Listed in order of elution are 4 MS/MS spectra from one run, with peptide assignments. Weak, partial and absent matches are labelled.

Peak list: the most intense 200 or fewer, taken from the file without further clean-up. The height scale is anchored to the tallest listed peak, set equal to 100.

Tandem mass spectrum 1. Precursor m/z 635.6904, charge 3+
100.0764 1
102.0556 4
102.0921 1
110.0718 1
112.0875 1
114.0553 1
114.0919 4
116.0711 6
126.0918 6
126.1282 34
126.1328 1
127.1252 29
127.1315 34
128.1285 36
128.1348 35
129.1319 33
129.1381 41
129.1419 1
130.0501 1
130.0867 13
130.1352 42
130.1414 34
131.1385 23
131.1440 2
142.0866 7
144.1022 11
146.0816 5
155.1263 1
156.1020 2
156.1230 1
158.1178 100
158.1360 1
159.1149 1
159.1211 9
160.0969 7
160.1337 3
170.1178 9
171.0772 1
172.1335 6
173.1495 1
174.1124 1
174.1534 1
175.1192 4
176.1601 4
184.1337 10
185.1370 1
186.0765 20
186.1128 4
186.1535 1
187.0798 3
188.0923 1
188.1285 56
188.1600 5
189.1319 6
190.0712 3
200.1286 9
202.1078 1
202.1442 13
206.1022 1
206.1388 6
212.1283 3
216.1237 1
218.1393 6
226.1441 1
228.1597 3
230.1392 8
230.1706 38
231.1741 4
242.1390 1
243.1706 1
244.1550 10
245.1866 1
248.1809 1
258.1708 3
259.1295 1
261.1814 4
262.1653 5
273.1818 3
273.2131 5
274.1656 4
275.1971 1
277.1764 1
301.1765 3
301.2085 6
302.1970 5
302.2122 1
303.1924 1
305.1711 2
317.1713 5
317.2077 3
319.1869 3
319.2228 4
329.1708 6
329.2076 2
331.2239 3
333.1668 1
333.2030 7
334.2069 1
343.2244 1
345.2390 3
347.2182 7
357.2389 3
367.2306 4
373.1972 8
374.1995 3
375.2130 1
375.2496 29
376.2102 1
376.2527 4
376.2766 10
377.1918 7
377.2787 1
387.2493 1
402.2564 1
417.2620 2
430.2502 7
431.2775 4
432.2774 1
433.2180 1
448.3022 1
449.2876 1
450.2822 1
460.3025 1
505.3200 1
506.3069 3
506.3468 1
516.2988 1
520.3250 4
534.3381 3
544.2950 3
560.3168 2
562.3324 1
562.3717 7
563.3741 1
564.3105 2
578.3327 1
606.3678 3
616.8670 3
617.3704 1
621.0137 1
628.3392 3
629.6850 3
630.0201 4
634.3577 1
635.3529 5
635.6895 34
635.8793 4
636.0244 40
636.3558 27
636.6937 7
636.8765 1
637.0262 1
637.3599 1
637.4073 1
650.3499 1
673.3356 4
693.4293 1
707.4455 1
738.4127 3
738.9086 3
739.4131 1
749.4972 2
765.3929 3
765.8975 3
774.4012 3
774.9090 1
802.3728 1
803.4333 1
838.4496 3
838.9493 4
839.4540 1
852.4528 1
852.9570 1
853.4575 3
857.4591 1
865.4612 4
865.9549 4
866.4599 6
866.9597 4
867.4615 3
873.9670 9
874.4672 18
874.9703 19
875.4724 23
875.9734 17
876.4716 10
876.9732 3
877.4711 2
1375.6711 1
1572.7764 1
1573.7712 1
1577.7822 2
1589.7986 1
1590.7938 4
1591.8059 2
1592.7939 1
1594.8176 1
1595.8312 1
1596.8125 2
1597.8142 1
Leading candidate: (tmt)-AENEK(tmt)D(-h2o)ATTEK(tmt)
Est. probability: 0.40
What each peak is: Imm-E = 102.0556, reporter = 126.1282, reporter = 126.1328, reporter = 127.1252, reporter = 127.1315, reporter = 128.1285, reporter = 128.1348, reporter = 129.1319, reporter = 129.1381, reporter = 129.1419, reporter = 130.1352, reporter = 130.1414, reporter = 131.1385, reporter = 131.1440, whole tag = 230.1706, whole tag isotope = 231.1741, y2-H2O++ = 244.1550, a1 = 273.2131, b1 = 301.2085, b1 isotope = 302.2122, y1 = 376.2766, y1 isotope = 377.2787, a2 = 402.2564, b2 = 430.2502, y2 = 505.3200, a3 = 516.2988, b3 = 544.2950, b6++ = 564.3105, y3 = 606.3678, y7++ = 616.8670, y7++ isotope = 617.3704, precursor-H2O+++ = 629.6850, precursor-NH3+++ = 630.0201, precursor+++ = 635.6895, precursor+++ isotope = 636.0244, precursor+++ 2nd isotope = 636.3558, precursor+++ 3rd isotope = 636.6937, b8++ = 650.3499, b4 = 673.3356, y9++ = 738.4127, y9++ isotope = 738.9086, y9++ 2nd isotope = 739.4131, b10++ = 765.3929, b10++ isotope = 765.8975, y6-H2O = 857.4591, y6 = 875.4724, y6 isotope = 876.4716, y6 2nd isotope = 877.4711

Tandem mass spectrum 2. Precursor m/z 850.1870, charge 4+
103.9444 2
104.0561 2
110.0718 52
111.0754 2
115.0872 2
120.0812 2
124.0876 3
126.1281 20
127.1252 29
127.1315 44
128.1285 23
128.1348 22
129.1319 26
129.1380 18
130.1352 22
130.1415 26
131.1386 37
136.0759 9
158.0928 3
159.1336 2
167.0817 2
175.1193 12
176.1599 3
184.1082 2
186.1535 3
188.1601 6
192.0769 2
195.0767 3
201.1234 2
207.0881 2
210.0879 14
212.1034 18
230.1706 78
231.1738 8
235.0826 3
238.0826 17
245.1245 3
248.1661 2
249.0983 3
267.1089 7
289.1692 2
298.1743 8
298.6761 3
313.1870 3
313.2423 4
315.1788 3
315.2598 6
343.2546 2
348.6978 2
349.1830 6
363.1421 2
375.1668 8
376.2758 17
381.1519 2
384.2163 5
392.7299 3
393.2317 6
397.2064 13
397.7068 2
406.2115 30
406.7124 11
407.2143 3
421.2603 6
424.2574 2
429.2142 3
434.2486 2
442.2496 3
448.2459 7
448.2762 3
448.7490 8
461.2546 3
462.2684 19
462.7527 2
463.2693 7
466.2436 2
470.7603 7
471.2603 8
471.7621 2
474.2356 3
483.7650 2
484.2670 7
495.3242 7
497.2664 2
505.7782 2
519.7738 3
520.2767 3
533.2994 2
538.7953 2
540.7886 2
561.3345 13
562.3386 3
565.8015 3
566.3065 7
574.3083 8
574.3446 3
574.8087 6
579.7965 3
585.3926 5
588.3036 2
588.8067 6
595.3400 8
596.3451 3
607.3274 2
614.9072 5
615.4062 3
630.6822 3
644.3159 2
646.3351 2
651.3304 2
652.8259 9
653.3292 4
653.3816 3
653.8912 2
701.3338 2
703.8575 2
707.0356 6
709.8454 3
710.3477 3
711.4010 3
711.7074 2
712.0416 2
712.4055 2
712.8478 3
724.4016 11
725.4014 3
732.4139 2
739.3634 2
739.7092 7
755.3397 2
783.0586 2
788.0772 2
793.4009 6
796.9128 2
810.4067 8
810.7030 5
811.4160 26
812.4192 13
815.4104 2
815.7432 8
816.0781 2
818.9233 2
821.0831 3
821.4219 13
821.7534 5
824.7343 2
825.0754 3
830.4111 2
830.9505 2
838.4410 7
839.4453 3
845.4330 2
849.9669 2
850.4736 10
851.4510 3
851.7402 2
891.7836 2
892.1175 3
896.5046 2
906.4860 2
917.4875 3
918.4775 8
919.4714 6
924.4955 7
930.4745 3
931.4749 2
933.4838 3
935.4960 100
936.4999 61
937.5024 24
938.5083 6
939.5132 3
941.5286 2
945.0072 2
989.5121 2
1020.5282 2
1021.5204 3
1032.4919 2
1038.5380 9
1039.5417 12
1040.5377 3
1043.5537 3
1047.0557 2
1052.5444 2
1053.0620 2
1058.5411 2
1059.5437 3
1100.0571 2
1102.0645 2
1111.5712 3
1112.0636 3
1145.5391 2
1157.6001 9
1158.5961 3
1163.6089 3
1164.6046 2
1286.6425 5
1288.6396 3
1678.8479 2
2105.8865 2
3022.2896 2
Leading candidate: (tmt)-HK(succ)TDLNHENLK(tmt)GGDDLDPNYVLSSR at M+2
Est. probability: 0.85
Alternatives: (tmt)-HK(succ)TDLNHEN(deam)LK(tmt)GGDDLDPNYVLSSR at M+1, probability 0.05
PTMs: a TMT 6/10/11-plex tag on the N-terminus, succinylation on K2 and a TMT 6/10/11-plex tag on K11; Explained intensity: 72%
What each peak is (top candidate): Imm-H = 110.0718, Imm-H isotope = 111.0754, reporter = 126.1281, reporter = 127.1252, reporter = 127.1315, reporter = 128.1285, reporter = 128.1348, reporter = 129.1319, reporter = 129.1380, reporter = 130.1352, reporter = 130.1415, reporter = 131.1386, Imm-Y = 136.0759, y1-NH3 = 158.0928, y1 = 175.1193, internal PN-CO = 184.1082, internal LS = 201.1234, internal PN = 212.1034, whole tag = 230.1706, whole tag isotope = 231.1738, y2-NH3 = 245.1245, internal HE-H2O = 249.0983, internal HE = 267.1089, b2-H2O++ = 289.1692, b2++ = 298.1743, b2++ isotope = 298.6761, b3++ = 348.6978, y3 = 349.1830, internal NHE-H2O = 363.1421, internal PNY = 375.1668, internal NHE = 381.1519, b4-H2O++ = 397.2064, b4-H2O++ isotope = 397.7068, b4++ = 406.2115, b4++ isotope = 406.7124, b4++ 2nd isotope = 407.2143, y4 = 462.2684, b5++ = 462.7527, y4 isotope = 463.2693, internal PNYV = 474.2356, b6++ = 519.7738, b6++ isotope = 520.2767, y5 = 561.3345, y5 isotope = 562.3386, b7-NH3++ = 579.7965, internal NLK(tmt) = 585.3926, b7++ = 588.3036, b7++ isotope = 588.8067, b2 = 595.3400, b2 isotope = 596.3451, b8-NH3++ = 644.3159, b8++ = 652.8259, b8++ isotope = 653.3292, b9-NH3++ = 701.3338, b9++ = 709.8454, b9++ isotope = 710.3477, y6 = 724.4016, y6 isotope = 725.4014, b4-H2O = 793.4009, b4 = 811.4160, b4 isotope = 812.4192, b17+++ = 821.0831, y7-NH3 = 821.4219, y7 = 838.4410, y7 isotope = 839.4453, precursor-NH3++++ = 845.4330, a5 = 896.5046, b5-H2O = 906.4860, y8-H2O = 917.4875, y8-NH3 = 918.4775, b5 = 924.4955, y8 = 935.4960, y8 isotope = 936.4999, y8 2nd isotope = 937.5024, y8 3rd isotope = 938.5083, b11++ = 945.0072, b6-H2O = 1020.5282, b6-NH3 = 1021.5204, b6 = 1038.5380, b6 isotope = 1039.5417, b6 2nd isotope = 1040.5377, b14++ = 1059.5437, y18-H2O++ = 1102.0645, b7-H2O = 1157.6001, b7-H2O isotope = 1158.5961, y10 = 1163.6089, y10 isotope = 1164.6046, b8-H2O = 1286.6425

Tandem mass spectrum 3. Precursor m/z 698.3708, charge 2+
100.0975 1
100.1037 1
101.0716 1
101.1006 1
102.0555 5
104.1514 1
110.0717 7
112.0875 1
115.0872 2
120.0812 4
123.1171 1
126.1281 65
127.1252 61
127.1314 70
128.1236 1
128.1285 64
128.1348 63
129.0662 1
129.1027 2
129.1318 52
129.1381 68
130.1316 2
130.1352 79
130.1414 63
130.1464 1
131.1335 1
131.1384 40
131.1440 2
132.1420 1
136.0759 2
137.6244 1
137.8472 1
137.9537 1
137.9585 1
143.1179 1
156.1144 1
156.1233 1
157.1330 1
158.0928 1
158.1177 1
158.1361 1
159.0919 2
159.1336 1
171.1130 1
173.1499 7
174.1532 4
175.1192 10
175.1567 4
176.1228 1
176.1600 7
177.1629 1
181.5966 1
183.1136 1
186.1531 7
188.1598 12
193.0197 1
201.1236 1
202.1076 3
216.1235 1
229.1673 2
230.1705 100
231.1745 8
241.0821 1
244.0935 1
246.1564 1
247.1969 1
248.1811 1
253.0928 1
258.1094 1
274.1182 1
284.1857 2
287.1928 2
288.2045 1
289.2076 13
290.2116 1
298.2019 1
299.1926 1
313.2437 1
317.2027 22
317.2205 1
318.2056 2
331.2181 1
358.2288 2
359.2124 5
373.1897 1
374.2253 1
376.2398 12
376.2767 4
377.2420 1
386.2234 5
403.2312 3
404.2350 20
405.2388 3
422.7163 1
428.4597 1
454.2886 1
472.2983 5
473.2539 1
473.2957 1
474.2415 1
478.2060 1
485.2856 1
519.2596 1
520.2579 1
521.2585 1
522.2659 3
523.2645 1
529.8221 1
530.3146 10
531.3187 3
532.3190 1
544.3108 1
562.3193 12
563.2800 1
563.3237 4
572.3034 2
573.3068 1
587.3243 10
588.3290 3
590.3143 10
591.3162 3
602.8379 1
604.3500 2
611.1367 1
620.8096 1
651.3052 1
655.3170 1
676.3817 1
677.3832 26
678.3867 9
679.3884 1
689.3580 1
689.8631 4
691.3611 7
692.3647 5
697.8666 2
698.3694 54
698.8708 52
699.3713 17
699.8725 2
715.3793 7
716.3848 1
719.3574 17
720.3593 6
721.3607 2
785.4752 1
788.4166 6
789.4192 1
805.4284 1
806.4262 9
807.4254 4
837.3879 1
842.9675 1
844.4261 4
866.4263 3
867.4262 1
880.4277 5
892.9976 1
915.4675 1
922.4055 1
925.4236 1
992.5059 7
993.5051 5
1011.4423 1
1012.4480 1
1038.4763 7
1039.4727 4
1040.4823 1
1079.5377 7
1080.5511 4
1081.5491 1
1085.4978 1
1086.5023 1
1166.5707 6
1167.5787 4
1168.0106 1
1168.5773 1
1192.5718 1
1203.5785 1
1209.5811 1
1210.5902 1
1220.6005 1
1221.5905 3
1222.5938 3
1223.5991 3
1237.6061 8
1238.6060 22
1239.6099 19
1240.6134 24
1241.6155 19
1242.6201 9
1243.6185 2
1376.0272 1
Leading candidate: (tmt)-SSWEFD(-h2o)GK(tmt)
Est. probability: 0.90
PTMs: a TMT 6/10/11-plex tag on the N-terminus, dehydration on D6 and a TMT 6/10/11-plex tag on K8; Explained intensity: 77%
What each peak is: Imm-E = 102.0555, Imm-F = 120.0812, reporter = 126.1281, reporter = 127.1252, reporter = 127.1314, reporter = 128.1236, reporter = 128.1285, reporter = 128.1348, reporter = 129.1318, reporter = 129.1381, reporter = 130.1316, reporter = 130.1352, reporter = 130.1414, reporter = 130.1464, reporter = 131.1335, reporter = 131.1384, reporter = 131.1440, reporter isotope = 132.1420, Imm-W = 159.0919, whole tag = 230.1705, whole tag isotope = 231.1745, a1 = 289.2076, a1 isotope = 290.2116, b1 = 317.2027, b1 isotope = 318.2056, a2 = 376.2398, y1 = 376.2767, a2 isotope = 377.2420, b2-H2O = 386.2234, b2 = 404.2350, b2 isotope = 405.2388, y3 = 530.3146, y3 isotope = 531.3187, y3 2nd isotope = 532.3190, a3 = 562.3193, a3 isotope = 563.3237, b3-H2O = 572.3034, b3-H2O isotope = 573.3068, b3 = 590.3143, b3 isotope = 591.3162, y4 = 677.3832, y4 isotope = 678.3867, y4 2nd isotope = 679.3884, precursor-NH3++ = 689.8631, a4 = 691.3611, a4 isotope = 692.3647, precursor++ = 698.3694, precursor++ isotope = 698.8708, precursor++ 2nd isotope = 699.3713, precursor++ 3rd isotope = 699.8725, b4 = 719.3574, b4 isotope = 720.3593, b4 2nd isotope = 721.3607, y5-H2O = 788.4166, y5-H2O isotope = 789.4192, y5 = 806.4262, y5 isotope = 807.4254, b5 = 866.4263, b5 isotope = 867.4262, y6 = 992.5059, y6 isotope = 993.5051, y7 = 1079.5377

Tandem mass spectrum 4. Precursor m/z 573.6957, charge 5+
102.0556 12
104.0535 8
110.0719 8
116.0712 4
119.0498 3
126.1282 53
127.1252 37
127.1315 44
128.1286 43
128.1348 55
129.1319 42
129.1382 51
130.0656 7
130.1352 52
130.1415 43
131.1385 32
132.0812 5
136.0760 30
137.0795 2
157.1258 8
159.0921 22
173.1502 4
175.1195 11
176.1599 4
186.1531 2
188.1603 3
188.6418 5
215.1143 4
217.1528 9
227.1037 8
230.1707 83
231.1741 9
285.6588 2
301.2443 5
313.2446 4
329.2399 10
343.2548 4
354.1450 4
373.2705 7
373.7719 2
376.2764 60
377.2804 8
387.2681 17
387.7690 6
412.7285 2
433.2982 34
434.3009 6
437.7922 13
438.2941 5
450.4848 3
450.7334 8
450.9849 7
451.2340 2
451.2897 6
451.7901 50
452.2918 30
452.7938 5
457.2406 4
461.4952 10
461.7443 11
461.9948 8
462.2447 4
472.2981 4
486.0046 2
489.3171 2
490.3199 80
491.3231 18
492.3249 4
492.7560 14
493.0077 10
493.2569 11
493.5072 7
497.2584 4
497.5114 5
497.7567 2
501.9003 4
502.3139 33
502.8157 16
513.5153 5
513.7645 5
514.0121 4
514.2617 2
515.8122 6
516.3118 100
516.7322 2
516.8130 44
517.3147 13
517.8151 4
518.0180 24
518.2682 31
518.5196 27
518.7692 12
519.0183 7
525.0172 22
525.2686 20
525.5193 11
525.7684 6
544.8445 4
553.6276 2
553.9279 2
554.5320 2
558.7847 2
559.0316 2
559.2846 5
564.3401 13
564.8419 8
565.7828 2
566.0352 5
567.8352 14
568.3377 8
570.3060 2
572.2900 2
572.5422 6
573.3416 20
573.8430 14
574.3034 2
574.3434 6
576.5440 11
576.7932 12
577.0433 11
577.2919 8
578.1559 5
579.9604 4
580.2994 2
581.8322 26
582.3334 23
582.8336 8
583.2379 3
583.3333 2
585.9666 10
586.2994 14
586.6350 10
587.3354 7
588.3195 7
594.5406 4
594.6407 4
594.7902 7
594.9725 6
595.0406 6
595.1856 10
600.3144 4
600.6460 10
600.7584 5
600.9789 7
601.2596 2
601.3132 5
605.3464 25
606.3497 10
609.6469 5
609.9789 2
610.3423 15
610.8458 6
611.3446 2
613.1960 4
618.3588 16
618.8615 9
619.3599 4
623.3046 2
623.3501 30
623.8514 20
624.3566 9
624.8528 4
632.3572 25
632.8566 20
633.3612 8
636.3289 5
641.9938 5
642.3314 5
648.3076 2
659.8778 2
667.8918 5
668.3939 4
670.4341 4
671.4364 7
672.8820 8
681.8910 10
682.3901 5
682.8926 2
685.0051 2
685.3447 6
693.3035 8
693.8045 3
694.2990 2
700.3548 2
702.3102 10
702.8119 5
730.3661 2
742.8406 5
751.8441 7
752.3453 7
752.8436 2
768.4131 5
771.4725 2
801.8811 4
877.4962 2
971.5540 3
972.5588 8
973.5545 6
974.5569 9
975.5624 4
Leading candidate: (tmt)-VSK(tmt)EEMTVVWNAPEYDGGK(tmt) + a calcium ion in place of two protons (+37.947 Da) (site open)
Est. probability: 0.90
What each peak is: Imm-E = 102.0556, Imm-M = 104.0535, reporter = 126.1282, reporter = 127.1252, reporter = 127.1315, reporter = 128.1286, reporter = 128.1348, reporter = 129.1319, reporter = 129.1382, reporter = 130.1352, reporter = 130.1415, reporter = 131.1385, Imm-Y = 136.0760, Imm-Y isotope = 137.0795, Imm-W = 159.0921, y1++ = 188.6418, y2++ = 217.1528, whole tag = 230.1707, whole tag isotope = 231.1741, a1 = 301.2443, b1 = 329.2399, y1 = 376.2764, y1 isotope = 377.2804, b3++ = 387.2681, b3++ isotope = 387.7690, y2 = 433.2982, y2 isotope = 434.3009, b4++ = 451.7901, b4++ isotope = 452.2918, b4++ 2nd isotope = 452.7938, y3 = 490.3199, y3 isotope = 491.3231, y3 2nd isotope = 492.3249, b5++ = 516.3118, y7++ = 516.7322, b5++ isotope = 516.8130, b5++ 2nd isotope = 517.3147, b5++ 3rd isotope = 517.8151, internal SK(tmt)E = 574.3434, b6++ = 581.8322, b6++ isotope = 582.3334, b6++ 2nd isotope = 582.8336, b6++ 3rd isotope = 583.3333, y4-H2O = 587.3354, y4-NH3 = 588.3195, y9-NH3++ = 600.7584, y9-NH3++ isotope = 601.2596, y4 = 605.3464, y4 isotope = 606.3497, b7-H2O++ = 623.3501, b7-H2O++ isotope = 623.8514, b7-H2O++ 2nd isotope = 624.3566, b7-H2O++ 3rd isotope = 624.8528, b7++ = 632.3572, b7++ isotope = 632.8566, b7++ 2nd isotope = 633.3612, b8-H2O++ = 672.8820, b8++ = 681.8910, b8++ isotope = 682.3901, b8++ 2nd isotope = 682.8926, y10-H2O++ = 693.3035, y10-H2O++ isotope = 693.8045, y10++ = 702.3102, y10++ isotope = 702.8119, y11-H2O++ = 742.8406, y11++ = 751.8441, y11++ isotope = 752.3453, y11++ 2nd isotope = 752.8436, y5 = 768.4131

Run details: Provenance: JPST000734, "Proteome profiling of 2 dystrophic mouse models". Source species: Mus musculus. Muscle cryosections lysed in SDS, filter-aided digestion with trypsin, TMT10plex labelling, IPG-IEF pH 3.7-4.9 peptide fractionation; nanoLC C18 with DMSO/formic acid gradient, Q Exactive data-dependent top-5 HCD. Conditions of this sample: strain: C57BL/6 background; material: tibialis anterior muscle; health: mixed: healthy and Duchenne muscular dystrophy models; time: 80 weeks of age; multiplexed genotypes: wild type, mdx, mdx52 (3 mice each); fraction: IEF fraction 44. Cleaved with trypsin. Instrument: Q Exactive, HCD.